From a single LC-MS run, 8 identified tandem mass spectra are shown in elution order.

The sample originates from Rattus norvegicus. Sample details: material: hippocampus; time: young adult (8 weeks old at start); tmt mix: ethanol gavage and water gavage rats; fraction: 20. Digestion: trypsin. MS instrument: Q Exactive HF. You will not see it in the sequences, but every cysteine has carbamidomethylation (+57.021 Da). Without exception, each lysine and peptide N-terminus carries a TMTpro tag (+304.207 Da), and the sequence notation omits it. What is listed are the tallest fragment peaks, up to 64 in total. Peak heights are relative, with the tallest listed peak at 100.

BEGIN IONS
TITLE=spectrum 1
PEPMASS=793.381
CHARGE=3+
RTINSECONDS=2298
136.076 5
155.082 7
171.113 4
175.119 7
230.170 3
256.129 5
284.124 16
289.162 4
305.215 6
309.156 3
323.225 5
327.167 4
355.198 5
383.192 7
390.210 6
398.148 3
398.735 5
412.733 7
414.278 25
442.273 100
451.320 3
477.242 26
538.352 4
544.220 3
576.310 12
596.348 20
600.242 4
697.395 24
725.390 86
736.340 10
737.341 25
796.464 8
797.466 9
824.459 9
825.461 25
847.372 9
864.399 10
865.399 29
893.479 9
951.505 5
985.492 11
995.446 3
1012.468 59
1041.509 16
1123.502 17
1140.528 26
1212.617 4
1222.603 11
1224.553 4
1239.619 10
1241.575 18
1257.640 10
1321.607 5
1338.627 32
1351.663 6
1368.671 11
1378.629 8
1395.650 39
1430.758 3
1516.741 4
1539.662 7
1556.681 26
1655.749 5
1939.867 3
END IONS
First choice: HPGEVCGPTQFQCVSTNR - 0.99
Marked peaks: 175.119 [y1], 289.162 [y2], 390.210 [y3], 477.242 [y4], 576.310 [y5], 736.340 [y6], 864.399 [y7], 442.273 [b1], 596.348 [b3], 725.390 [b4], 824.459 [b5], 412.733 [b5++], 1041.509 [b7], 1239.619 [b9], 847.372 [y7-NH3], 414.278 [a1], 697.395 [a4], 796.464 [a5], 256.129 [GPT internal], 284.124 [PGE internal], 309.156 [PTQ-H2O internal], 327.167 [PTQ internal], 383.192 [PGEV internal], 600.242 [PGEVCG internal], 305.215 [whole tag]

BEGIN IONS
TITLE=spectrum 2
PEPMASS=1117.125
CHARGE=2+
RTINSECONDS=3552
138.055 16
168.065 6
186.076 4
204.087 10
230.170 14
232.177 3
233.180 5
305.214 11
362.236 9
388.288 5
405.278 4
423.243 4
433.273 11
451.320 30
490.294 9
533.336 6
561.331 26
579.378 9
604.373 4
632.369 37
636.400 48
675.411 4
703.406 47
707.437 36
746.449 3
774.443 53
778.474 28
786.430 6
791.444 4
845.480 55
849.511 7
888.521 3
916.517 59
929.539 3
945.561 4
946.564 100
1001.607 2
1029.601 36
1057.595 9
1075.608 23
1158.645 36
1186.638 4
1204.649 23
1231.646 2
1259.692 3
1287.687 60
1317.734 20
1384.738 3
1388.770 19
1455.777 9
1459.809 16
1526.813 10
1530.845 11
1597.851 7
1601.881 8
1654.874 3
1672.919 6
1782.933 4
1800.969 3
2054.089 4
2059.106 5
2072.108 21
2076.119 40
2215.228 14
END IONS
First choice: GAGAAAAAALEEPAAAGQK - 0.99
Marked peaks: 451.320 [y1], 579.378 [y2], 636.400 [y3], 707.437 [y4], 778.474 [y5], 849.511 [y6], 946.564 [y7], 1075.608 [y8], 1204.649 [y9], 1317.734 [y10], 1388.770 [y11], 1459.809 [y12], 1530.845 [y13], 1601.881 [y14], 1672.919 [y15], 1800.969 [y17], 362.236 [b1], 433.273 [b2], 490.294 [b3], 561.331 [b4], 632.369 [b5], 703.406 [b6], 774.443 [b7], 845.480 [b8], 916.517 [b9], 1029.601 [b10], 1158.645 [b11], 1287.687 [b12], 1384.738 [b13], 1455.777 [b14], 1526.813 [b15], 1597.851 [b16], 1654.874 [b17], 1782.933 [b18], 929.539 [y7-NH3], 1057.595 [y8-H2O], 1186.638 [y9-H2O], 405.278 [a2], 533.336 [a4], 604.373 [a5], 675.411 [a6], 746.449 [a7], 888.521 [a9], 1001.607 [a10], 1259.692 [a12], 305.214 [whole tag]

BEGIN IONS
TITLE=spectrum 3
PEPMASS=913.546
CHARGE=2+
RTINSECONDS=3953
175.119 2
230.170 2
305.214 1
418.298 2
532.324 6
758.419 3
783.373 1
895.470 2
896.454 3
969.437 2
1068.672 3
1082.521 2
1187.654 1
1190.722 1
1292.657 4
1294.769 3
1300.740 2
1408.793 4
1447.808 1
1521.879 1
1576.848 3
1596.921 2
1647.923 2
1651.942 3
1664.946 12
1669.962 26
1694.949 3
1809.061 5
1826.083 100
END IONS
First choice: LSMKPEPLFR - 0.90
Marked peaks: 175.119 [y1], 532.324 [y4], 758.419 [y6], 1190.722 [y7], 1408.793 [y9], 418.298 [b1], 1068.672 [b4], 1294.769 [b6], 1826.083 [prec], 305.214 [whole tag]

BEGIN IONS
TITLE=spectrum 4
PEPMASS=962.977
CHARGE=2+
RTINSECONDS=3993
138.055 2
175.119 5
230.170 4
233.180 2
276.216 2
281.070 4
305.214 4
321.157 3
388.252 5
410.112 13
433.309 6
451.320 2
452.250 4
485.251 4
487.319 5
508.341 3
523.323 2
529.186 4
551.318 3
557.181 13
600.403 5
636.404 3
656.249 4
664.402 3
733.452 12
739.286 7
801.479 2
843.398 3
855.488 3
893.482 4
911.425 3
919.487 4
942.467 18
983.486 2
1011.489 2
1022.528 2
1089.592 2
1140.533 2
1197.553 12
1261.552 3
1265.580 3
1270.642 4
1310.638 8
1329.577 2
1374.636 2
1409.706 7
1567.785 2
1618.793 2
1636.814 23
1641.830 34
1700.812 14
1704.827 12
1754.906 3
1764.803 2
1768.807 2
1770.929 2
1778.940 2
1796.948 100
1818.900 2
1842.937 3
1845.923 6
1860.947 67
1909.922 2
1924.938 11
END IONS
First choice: M[Oxidation]VIGM[Oxidation]DVAASEFYR - 0.90
Marked peaks: 175.119 [y1], 485.251 [y3], 843.398 [y7], 942.467 [y8], 1261.552 [y11], 1374.636 [y12], 452.250 [b1], 551.318 [b2], 664.402 [b3], 983.486 [b6], 321.157 [y2-NH3], 1140.533 [y10-CH4SO], 1197.553 [y11-CH4SO], 1310.638 [y12-CH4SO], 1409.706 [y13-CH4SO], 487.319 [b2-CH4SO], 600.403 [b3-CH4SO], 919.487 [b6-CH4SO], 1089.592 [b8-CH4SO], 523.323 [a2], 636.404 [a3], 1924.938 [prec], 305.214 [whole tag]

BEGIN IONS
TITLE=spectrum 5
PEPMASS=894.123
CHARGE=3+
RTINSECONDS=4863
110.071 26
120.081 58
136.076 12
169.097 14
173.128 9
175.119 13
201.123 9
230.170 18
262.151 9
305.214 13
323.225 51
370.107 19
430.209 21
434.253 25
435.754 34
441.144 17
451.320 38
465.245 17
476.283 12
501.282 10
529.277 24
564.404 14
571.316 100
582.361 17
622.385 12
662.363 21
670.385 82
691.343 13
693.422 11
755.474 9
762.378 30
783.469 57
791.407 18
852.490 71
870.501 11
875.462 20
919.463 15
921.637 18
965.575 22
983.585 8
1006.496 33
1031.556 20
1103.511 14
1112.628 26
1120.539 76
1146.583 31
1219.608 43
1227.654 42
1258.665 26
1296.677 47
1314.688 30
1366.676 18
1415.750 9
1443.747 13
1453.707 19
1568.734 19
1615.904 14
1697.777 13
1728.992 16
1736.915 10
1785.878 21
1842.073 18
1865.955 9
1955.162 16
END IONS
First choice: EHVISIEDSFVNSQEWTLSR - 0.99
Marked peaks: 175.119 [y1], 262.151 [y2], 476.283 [y4], 662.363 [y5], 791.407 [y6], 919.463 [y7], 1006.496 [y8], 1120.539 [y9], 1219.608 [y10], 1366.676 [y11], 1453.707 [y12], 1568.734 [y13], 1697.777 [y14], 434.253 [b1], 571.316 [b2], 670.385 [b3], 783.469 [b4], 870.501 [b5], 435.754 [b5++], 983.585 [b6], 1112.628 [b7], 1227.654 [b8], 1314.688 [b9], 1103.511 [y9-NH3], 852.490 [b5-H2O], 965.575 [b6-H2O], 1296.677 [b9-H2O], 1443.747 [b10-H2O], 755.474 [a4], 173.128 [IS-CO internal], 201.123 [IS internal], 110.071 [imm(H)], 120.081 [imm(F)], 305.214 [whole tag]

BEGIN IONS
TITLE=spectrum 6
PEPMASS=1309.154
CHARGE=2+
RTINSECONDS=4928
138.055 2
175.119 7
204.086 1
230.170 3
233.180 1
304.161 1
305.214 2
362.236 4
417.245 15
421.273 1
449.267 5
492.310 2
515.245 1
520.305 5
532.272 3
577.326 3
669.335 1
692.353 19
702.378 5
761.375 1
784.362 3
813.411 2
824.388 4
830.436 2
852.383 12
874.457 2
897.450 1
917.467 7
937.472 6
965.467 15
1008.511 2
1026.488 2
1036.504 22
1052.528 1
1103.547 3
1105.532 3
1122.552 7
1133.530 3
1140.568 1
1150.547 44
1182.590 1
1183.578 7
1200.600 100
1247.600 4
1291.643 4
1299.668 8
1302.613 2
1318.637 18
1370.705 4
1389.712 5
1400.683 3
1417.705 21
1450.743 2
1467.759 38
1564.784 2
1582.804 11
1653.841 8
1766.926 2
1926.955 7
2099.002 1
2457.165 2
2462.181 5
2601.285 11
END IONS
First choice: GSAGDCLANPAVPWSQGIDIER - 0.99
Marked peaks: 175.119 [y1], 304.161 [y2], 417.245 [y3], 532.272 [y4], 702.378 [y6], 830.436 [y7], 917.467 [y8], 1103.547 [y9], 1200.600 [y10], 1299.668 [y11], 1370.705 [y12], 1467.759 [y13], 362.236 [b1], 449.267 [b2], 520.305 [b3], 577.326 [b4], 692.353 [b5], 852.383 [b6], 965.467 [b7], 1036.504 [b8], 1150.547 [b9], 1247.600 [b10], 1318.637 [b11], 1417.705 [b12], 515.245 [y4-NH3], 813.411 [y7-NH3], 1182.590 [y10-H2O], 1183.578 [y10-NH3], 1450.743 [y13-NH3], 1564.784 [y14-NH3], 874.457 [y16-H2O++], 1133.530 [b9-NH3], 1400.683 [b12-NH3], 421.273 [a2], 492.310 [a3], 824.388 [a6], 937.472 [a7], 1008.511 [a8], 1122.552 [a9], 1389.712 [a12], 669.335 [PWSQGI internal], 305.214 [whole tag]

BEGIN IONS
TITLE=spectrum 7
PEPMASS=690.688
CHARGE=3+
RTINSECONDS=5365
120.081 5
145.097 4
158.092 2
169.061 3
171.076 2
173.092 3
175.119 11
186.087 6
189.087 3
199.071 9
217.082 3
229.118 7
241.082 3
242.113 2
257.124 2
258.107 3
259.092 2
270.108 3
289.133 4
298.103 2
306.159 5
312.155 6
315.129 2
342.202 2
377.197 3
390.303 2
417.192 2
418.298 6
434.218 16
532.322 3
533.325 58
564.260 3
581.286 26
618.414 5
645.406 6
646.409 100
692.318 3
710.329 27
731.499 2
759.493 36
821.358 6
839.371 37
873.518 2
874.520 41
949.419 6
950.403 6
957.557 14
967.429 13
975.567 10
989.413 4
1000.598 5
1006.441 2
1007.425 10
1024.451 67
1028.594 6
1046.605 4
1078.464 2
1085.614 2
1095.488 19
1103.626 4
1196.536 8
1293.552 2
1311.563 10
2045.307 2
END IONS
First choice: LDILDTAGQEEFGAMR - 0.99
Marked peaks: 175.119 [y1], 306.159 [y2], 377.197 [y3], 434.218 [y4], 581.286 [y5], 710.329 [y6], 839.371 [y7], 967.429 [y8], 1024.451 [y9], 1095.488 [y10], 1196.536 [y11], 1311.563 [y12], 418.298 [b1], 533.325 [b2], 646.409 [b3], 759.493 [b4], 874.520 [b5], 975.567 [b6], 1046.605 [b7], 1103.626 [b8], 158.092 [y1-NH3], 289.133 [y2-NH3], 417.192 [y4-NH3], 564.260 [y5-NH3], 692.318 [y6-H2O], 821.358 [y7-H2O], 949.419 [y8-H2O], 950.403 [y8-NH3], 1006.441 [y9-H2O], 1007.425 [y9-NH3], 1078.464 [y10-NH3], 1293.552 [y12-H2O], 957.557 [b6-H2O], 1028.594 [b7-H2O], 1085.614 [b8-H2O], 390.303 [a1], 618.414 [a3], 731.499 [a4], 145.097 [TA-CO internal], 173.092 [TA internal], 186.087 [GQ internal], 189.087 [DT-CO internal], 199.071 [DT-H2O internal], 217.082 [DT internal], 229.118 [DI internal], 241.082 [EE-H2O internal], 257.124 [AGQ internal], 258.107 [QE internal], 259.092 [EE internal], 315.129 [GQE internal], 342.202 [DIL internal], 120.081 [imm(F)]

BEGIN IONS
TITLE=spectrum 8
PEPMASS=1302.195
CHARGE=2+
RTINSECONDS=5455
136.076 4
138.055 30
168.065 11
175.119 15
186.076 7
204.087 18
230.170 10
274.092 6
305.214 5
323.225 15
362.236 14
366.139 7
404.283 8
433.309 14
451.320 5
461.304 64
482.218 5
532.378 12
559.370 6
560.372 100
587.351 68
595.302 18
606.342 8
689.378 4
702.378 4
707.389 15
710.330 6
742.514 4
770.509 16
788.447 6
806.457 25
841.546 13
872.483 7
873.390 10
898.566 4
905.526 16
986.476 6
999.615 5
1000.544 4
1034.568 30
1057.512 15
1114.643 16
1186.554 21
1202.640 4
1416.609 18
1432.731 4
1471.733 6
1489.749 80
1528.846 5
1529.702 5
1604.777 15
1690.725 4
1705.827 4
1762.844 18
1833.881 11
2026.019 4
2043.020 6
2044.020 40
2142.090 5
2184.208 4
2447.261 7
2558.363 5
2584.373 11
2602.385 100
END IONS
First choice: GVVPLAGTDGETTTQGLDGLLER - 0.99
Marked peaks: 175.119 [y1], 587.351 [y5], 702.378 [y6], 872.483 [y8], 1000.544 [y9], 1202.640 [y11], 1432.731 [y13], 1489.749 [y14], 1604.777 [y15], 1705.827 [y16], 1762.844 [y17], 1833.881 [y18], 2044.020 [y20], 362.236 [b1], 461.304 [b2], 560.372 [b3], 770.509 [b5], 841.546 [b6], 898.566 [b7], 999.615 [b8], 1114.643 [b9], 1471.733 [y14-H2O], 2026.019 [y20-H2O], 433.309 [a2], 532.378 [a3], 742.514 [a5], 305.214 [whole tag]